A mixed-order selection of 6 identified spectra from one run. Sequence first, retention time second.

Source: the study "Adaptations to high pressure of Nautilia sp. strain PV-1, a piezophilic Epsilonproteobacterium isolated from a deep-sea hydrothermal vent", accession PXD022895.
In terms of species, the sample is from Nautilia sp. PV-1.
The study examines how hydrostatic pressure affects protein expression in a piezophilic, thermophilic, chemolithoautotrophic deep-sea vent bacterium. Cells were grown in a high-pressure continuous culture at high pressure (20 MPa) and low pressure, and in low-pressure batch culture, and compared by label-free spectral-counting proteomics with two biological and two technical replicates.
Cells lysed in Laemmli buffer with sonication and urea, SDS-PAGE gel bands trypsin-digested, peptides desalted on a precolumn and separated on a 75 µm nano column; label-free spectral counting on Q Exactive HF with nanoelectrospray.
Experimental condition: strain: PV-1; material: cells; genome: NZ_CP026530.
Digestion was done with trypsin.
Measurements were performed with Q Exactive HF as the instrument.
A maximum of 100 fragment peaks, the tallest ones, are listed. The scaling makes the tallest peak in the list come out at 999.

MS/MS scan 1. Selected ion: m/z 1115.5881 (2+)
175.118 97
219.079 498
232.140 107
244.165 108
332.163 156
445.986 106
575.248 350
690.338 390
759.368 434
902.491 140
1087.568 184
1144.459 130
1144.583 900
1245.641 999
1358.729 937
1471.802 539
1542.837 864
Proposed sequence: AM[Oxidation]LQDIAILTGGQVISEELGR
Confidence in the match: high
Runners-up: none close
Annotation: 175.118 (y1) | 219.079 (b2) | 232.140 (y2) | 332.163 (b3) | 575.248 (b5) | 690.338 (y6) | 759.368 (b7) | 902.491 (y8) | 1087.568 (y10) | 1144.583 (y11) | 1245.641 (y12) | 1358.729 (y13) | 1471.802 (y14) | 1542.837 (y15)
tR = 146.7 min

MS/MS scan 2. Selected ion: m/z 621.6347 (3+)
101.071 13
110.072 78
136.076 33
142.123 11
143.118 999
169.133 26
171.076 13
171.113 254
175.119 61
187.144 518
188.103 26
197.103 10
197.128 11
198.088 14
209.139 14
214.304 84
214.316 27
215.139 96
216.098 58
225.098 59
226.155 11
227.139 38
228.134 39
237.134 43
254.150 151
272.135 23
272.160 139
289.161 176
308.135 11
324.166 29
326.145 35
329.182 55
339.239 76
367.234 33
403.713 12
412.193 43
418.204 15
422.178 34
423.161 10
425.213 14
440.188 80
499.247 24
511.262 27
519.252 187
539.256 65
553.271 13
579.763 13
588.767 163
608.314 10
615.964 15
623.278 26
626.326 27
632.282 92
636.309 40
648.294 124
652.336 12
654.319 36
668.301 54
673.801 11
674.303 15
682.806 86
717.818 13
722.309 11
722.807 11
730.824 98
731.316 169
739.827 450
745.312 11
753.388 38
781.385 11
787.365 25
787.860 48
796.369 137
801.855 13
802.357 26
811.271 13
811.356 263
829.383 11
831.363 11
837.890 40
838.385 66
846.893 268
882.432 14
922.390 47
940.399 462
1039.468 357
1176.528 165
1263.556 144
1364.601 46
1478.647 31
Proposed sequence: GITINTSHVEYETENR
Confidence in the match: high
Runners-up: none close
Annotation: 110.072 (Imm-H) | 136.076 (Imm-Y) | 143.118 (a2) | 171.113 (b2) | 175.119 (y1) | 187.144 (int(IT-CO)) | 188.103 (int(NT-CO)) | 197.103 (int(SH-CO)) | 197.128 (int(IT-H2O)) | 198.088 (int(NT-H2O)) | 209.139 (int(HV-CO)) | 215.139 (int(IT)) | 216.098 (int(NT)) | 225.098 (int(SH)) | 228.134 (int(IN)) | 237.134 (int(HV)) | 254.150 (b3-H2O) | 272.135 (y2-NH3) | 272.160 (b3) | 289.161 (y2) | 308.135 (int(TSH-H2O)) | 324.166 (int(SHV)) | 326.145 (int(TSH)) | 329.182 (int(TIN)) | 367.234 (b4-H2O) | 403.713 (b8-H2O++) | 418.204 (y3) | 425.213 (int(TSHV)) | 440.188 (int(NTSH)) | 519.252 (y4) | 579.763 (y9-H2O++) | 588.767 (y9++) | 623.278 (y10-H2O++) | 632.282 (y10++) | 648.294 (y5) | 673.801 (y11-H2O++) | 674.303 (y11-H2O++ iso1) | 682.806 (y11++) | 730.824 (y12-H2O++) | 731.316 (y12-NH3++) | 739.827 (y12++) | 787.365 (y13-H2O++) | 796.369 (y13++) | 811.356 (y6) | 837.890 (y14-H2O++) | 838.385 (y14-NH3++) | 846.893 (y14++) | 922.390 (y7-H2O) | 940.399 (y7) | 1039.468 (y8) | 1176.528 (y9) | 1263.556 (y10) | 1364.601 (y11) | 1478.647 (y12)
tR = 68.0 min

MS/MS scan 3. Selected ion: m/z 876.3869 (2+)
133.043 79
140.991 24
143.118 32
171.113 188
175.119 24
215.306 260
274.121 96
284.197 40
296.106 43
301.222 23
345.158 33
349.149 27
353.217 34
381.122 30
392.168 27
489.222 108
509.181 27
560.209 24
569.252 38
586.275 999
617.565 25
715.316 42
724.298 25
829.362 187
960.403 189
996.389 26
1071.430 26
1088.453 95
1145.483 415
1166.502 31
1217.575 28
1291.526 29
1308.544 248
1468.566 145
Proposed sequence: VALC[Carbamidomethyl]YGQMNEPPGC[Carbamidomethyl]R
Confidence in the match: high
Runners-up: none close
Annotation: 133.043 (Imm-C(cam)) | 143.118 (a2) | 171.113 (b2) | 175.119 (y1) | 274.121 (int(LC[Carbamidomethyl])) | 284.197 (b3) | 345.158 (int(ALC[Carbamidomethyl])) | 349.149 (int(YGQ)) | 381.122 (int(C[Carbamidomethyl]YG)) | 392.168 (y3) | 489.222 (y4) | 509.181 (int(C[Carbamidomethyl]YGQ)) | 569.252 (y5-NH3) | 586.275 (y5) | 715.316 (y6) | 829.362 (y7) | 960.403 (y8) | 1071.430 (y9-NH3) | 1088.453 (y9) | 1145.483 (y10) | 1166.502 (b10) | 1291.526 (y11-NH3) | 1308.544 (y11) | 1468.566 (y12)
tR = 78.8 min

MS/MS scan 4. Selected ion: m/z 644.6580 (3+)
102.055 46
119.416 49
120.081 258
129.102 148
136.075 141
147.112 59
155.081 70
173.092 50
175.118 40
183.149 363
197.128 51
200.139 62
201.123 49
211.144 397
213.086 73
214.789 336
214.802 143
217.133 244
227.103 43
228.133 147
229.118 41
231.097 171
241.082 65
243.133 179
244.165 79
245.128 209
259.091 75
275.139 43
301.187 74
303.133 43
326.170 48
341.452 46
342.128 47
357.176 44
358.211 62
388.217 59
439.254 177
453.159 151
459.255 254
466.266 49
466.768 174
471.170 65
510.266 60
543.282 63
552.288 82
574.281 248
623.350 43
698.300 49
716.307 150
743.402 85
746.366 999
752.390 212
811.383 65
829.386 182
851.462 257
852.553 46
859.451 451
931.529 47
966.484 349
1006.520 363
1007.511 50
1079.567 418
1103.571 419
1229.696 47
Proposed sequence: EETEINLPFITADASGPK
Confidence in the match: high
Runners-up: none close
Annotation: 102.055 (a1) | 120.081 (Imm-F) | 129.102 (y1-H2O) | 147.112 (y1) | 155.081 (int(GP)) | 173.092 (int(TA)) | 183.149 (int(LP-CO)) | 200.139 (int(IN-CO)) | 211.144 (int(LP)) | 217.133 (int(PF-CO)) | 228.133 (int(IN)) | 231.097 (a2) | 241.082 (b2-H2O) | 243.133 (int(EI)) | 244.165 (y2) | 245.128 (int(PF)) | 259.091 (b2) | 301.187 (y3) | 342.128 (b3-H2O) | 357.176 (int(EIN)) | 358.211 (int(LPF)) | 388.217 (y4) | 459.255 (y5) | 471.170 (b4-H2O) | 543.282 (y11-H2O++) | 552.288 (y11++) | 574.281 (y6) | 698.300 (b6-H2O) | 716.307 (b6) | 746.366 (y8) | 811.383 (b7-H2O) | 829.386 (b7) | 859.451 (y9) | 966.484 (p++) | 1006.520 (y10) | 1103.571 (y11)
tR = 135.7 min

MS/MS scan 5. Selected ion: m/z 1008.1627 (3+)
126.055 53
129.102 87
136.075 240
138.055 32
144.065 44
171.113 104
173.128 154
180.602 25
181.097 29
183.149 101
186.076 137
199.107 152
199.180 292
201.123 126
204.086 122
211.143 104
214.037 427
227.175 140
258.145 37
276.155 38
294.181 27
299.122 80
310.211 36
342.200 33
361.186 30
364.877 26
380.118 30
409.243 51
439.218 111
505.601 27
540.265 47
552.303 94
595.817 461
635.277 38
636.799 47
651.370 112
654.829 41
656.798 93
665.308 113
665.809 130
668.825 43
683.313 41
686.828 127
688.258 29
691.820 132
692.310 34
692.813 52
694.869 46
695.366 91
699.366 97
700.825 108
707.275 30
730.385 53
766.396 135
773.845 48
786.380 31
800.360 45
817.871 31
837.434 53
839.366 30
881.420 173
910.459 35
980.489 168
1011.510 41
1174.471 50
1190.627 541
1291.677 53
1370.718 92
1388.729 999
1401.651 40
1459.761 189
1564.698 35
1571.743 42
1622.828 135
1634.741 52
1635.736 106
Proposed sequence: LLDGDKGPNTGGM[Oxidation]GAYAPTPLVDDVLYEK
Confidence in the match: high
Runners-up: none close
Annotation: 129.102 (y1-H2O) | 136.075 (Imm-Y) | 171.113 (int(PT-CO)) | 181.097 (int(PT-H2O)) | 183.149 (int(PL-CO)) | 199.107 (int(PT)) | 199.180 (a2) | 211.143 (int(PL)) | 227.175 (b2) | 258.145 (y2-H2O) | 276.155 (y2) | 310.211 (int(PLV)) | 342.200 (b3) | 409.243 (int(PTPL)) | 439.218 (y3) | 540.265 (int(PLVDD)) | 552.303 (y4) | 595.817 (y10++) | 636.799 (b13++) | 651.370 (y5) | 656.798 (b14-NH3++) | 665.308 (b14++) | 665.809 (b14++ iso1) | 691.820 (b15-H2O++) | 692.310 (b15-NH3++) | 692.813 (b15-NH3++ iso1) | 694.869 (y12++) | 699.366 (b7) | 700.825 (b15++) | 730.385 (y13++) | 766.396 (y6) | 773.845 (b16-NH3++) | 817.871 (b17++) | 881.420 (y7) | 910.459 (b9) | 980.489 (y8) | 1011.510 (b10) | 1190.627 (y10) | 1291.677 (y11) | 1370.718 (y12-H2O) | 1388.729 (y12) | 1459.761 (y13) | 1622.828 (y14) | 1634.741 (b17)
tR = 130.9 min

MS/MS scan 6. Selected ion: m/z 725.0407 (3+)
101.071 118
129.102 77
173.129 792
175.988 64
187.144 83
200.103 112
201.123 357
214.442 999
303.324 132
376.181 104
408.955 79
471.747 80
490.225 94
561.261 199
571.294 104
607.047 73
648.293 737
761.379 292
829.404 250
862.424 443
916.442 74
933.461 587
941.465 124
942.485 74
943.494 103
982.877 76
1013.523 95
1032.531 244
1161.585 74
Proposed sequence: TVENKEQIAQVATISANNDK
Confidence in the match: high
Runners-up: none close
Annotation: 101.071 (Imm-Q) | 129.102 (y1-H2O) | 173.129 (a2) | 200.103 (int(AQ)) | 201.123 (b2) | 376.181 (y3) | 471.747 (b8++) | 490.225 (y4) | 561.261 (y5) | 571.294 (b10++) | 648.293 (y6) | 761.379 (y7) | 829.404 (b7) | 862.424 (y8) | 916.442 (y9-NH3) | 933.461 (y9) | 942.485 (b8) | 1013.523 (b9) | 1032.531 (y10)
tR = 65.3 min